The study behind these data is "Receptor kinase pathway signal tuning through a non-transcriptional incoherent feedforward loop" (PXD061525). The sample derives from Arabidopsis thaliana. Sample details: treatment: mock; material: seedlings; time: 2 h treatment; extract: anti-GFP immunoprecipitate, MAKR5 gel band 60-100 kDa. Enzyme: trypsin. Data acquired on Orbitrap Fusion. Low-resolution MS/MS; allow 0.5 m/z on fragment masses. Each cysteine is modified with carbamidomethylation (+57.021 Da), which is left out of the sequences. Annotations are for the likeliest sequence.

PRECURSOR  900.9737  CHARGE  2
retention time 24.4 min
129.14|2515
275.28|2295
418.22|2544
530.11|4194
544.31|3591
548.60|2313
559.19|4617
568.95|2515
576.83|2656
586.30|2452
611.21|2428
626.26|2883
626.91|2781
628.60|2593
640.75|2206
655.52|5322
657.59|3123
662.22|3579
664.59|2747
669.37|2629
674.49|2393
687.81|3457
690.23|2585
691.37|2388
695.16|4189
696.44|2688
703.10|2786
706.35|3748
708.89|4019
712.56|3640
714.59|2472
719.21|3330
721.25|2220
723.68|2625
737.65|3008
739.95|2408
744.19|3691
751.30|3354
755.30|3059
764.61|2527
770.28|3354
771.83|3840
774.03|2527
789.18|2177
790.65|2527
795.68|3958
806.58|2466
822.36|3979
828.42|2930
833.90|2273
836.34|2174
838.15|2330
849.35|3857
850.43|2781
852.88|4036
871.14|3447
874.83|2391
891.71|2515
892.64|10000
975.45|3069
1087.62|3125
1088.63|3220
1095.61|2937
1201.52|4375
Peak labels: 129.14 is b2 | 530.11 is b6 | 544.31 is y9 2+ | 696.44 is b8-H2O | 706.35 is y6 | 714.59 is b8 | 1087.62 is y9 | 1095.61 is b11
Sequence: AGKEGSAILMHTSSQKR
Match confidence: strong, 90%
Modifications: none
Calculated mass: 1799.9312 Da
Mass error: +0.9 ppm
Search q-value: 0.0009
Order not fixed by the main ion series: A1-G2, K3-S6, A7-I8, L9-H11, T12-R17